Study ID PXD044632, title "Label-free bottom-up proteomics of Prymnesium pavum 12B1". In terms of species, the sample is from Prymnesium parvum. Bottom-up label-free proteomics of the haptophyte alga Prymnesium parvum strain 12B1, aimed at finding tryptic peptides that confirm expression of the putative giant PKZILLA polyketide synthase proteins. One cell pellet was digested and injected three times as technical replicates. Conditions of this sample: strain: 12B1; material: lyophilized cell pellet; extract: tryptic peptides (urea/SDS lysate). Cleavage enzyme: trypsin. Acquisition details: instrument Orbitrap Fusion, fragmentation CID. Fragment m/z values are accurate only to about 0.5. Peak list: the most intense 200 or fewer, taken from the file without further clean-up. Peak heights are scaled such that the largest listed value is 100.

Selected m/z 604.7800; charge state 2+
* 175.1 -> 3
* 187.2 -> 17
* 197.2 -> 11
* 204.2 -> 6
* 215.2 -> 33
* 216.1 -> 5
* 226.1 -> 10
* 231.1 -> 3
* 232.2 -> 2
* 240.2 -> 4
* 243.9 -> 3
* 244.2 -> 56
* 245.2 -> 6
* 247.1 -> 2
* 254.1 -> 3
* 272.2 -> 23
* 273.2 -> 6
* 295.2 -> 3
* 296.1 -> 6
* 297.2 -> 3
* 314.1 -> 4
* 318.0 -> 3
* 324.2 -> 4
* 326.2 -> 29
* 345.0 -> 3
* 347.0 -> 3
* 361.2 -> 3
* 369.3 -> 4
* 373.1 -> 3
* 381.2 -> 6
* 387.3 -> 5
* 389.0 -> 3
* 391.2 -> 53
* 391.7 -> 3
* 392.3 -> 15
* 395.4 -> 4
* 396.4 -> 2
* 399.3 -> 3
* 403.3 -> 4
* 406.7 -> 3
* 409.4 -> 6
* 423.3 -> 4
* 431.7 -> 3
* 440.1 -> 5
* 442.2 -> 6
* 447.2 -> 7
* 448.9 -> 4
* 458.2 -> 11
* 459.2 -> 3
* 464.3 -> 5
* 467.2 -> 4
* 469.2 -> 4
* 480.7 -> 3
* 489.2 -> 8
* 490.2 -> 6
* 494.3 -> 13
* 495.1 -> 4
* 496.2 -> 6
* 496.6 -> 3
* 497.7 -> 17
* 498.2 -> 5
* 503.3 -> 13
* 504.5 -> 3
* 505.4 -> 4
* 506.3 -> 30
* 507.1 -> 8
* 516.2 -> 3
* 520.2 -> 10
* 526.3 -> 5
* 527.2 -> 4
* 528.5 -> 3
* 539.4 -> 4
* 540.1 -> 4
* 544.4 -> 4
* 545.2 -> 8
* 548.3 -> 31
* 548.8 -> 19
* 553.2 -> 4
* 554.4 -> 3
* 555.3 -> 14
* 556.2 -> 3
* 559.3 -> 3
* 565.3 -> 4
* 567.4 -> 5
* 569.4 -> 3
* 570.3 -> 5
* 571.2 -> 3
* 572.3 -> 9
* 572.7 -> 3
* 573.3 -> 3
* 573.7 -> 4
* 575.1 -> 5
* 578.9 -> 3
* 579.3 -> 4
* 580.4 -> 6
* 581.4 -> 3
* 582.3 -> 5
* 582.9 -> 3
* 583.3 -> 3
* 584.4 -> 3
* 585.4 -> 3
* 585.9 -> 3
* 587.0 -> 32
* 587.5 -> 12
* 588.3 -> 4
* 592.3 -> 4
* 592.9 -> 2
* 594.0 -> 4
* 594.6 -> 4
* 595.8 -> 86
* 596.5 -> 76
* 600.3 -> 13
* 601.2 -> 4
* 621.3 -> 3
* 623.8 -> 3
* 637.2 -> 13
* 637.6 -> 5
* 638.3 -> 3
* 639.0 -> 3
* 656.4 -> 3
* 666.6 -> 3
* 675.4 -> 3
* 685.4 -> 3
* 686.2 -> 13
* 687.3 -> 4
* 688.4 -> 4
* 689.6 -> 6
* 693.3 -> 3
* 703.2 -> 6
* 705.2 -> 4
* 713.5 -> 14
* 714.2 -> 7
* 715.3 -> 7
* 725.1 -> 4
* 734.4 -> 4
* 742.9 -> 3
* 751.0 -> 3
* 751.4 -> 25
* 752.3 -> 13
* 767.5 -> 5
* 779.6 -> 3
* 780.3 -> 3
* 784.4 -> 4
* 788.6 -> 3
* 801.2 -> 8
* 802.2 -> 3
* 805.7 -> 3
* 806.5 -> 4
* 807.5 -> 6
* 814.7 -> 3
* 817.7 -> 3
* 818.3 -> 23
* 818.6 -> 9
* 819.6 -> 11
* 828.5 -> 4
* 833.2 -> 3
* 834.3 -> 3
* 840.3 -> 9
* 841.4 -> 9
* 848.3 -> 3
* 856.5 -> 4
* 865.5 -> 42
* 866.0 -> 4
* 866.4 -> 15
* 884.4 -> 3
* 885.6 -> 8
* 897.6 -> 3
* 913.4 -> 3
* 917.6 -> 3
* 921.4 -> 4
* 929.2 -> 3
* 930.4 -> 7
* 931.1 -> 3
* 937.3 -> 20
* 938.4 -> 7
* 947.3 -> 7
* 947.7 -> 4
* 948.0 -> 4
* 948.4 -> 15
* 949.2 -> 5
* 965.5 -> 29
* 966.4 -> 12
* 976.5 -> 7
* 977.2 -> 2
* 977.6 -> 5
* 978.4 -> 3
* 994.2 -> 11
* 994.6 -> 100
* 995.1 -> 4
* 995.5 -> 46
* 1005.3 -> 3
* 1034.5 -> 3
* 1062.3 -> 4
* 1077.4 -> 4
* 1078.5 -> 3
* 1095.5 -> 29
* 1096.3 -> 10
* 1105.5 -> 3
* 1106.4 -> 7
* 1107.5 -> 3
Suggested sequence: ITENNMDFPK 99%
Modified residues: none; Intensity explained: 42%; Bonds covered: 8 of 9; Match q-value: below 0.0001; Source protein: Non-specific serine/threonine protein kinase (AB1Y20_017446, A0AB34JP50); Residues: 395-404; Order not fixed by the main ion series: P9-K10
Assignments:
- 244.2: y2
- 391.2: y3
- 506.3: y4
- 751.4: y6
- 865.5: y7
- 994.6: y8
- 497.7: y8^2
- 1095.5: y9
- 548.3: y9^2
- 215.2: b2
- 458.2: b4
- 572.3: b5
- 818.3: b7
- 965.5: b8
- 976.5: y8-H2O
- 197.2: b2-H2O
- 326.2: b3-H2O
- 555.3: b5-NH3
- 686.2: b6-NH3
- 948.4: b8-NH3
- 187.2: a2
- 595.8: precursor-H2O^2
- 459.2: b4 13C
- 556.2: b5-NH3 13C
- 687.3: b6-NH3 13C
- 752.3: y6 13C
- 966.4: b8 13C
- 1096.3: y9 13C